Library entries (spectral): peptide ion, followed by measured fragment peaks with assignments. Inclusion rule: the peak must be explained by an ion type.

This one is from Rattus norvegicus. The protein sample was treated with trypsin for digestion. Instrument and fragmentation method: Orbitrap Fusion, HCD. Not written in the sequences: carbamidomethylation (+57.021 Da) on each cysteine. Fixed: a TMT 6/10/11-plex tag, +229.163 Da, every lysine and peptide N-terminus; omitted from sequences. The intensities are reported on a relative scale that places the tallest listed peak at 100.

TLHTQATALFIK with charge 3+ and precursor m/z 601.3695
(120.081,14%) immonium F; (145.097,3%) int AT-CO;
(155.081,4%) int AT-H2O; (173.092,5%) int AT;
(221.103,3%) int HT-H2O; (230.113,10%) int TQ;
(230.170,51%) cleaved tag; (233.165,10%) int LF-CO;
(239.114,3%) int HT; (261.159,3%) int LF;
(283.140,8%) int TQA-H2O; (286.176,3%) int TAL;
(291.184,49%) b3^2; (301.151,4%) int TQA;
(303.223,5%) a1; (331.218,24%) b1;
(332.199,3%) int ALF; (332.703,66%) b4-H2O^2;
(341.708,38%) b4^2; (376.276,96%) y1;
(396.732,65%) b5-H2O^2; (405.737,67%) b5^2;
(416.307,12%) a2; (426.292,5%) b2-H2O;
(432.251,13%) b6-H2O^2; (432.744,3%) b6-NH3^2;
(441.256,55%) b6^2; (444.302,78%) b2;
(482.774,100%) b7-H2O^2; (489.360,76%) y2;
(491.780,14%) b7^2; (518.293,20%) b8-H2O^2;
(527.298,10%) b8^2; (553.367,21%) a3;
(581.361,49%) b3; (636.429,83%) y3;
(654.414,6%) a4; (664.398,18%) b4-H2O;
(682.409,25%) b4; (749.513,33%) y4;
(792.457,4%) b5-H2O; (810.468,8%) b5;
(820.550,20%) y5; (881.504,5%) b6;
(921.597,12%) y6; (964.543,3%) b7-H2O;
(992.634,9%) y7; (1053.588,3%) b8
Match confidence: 99%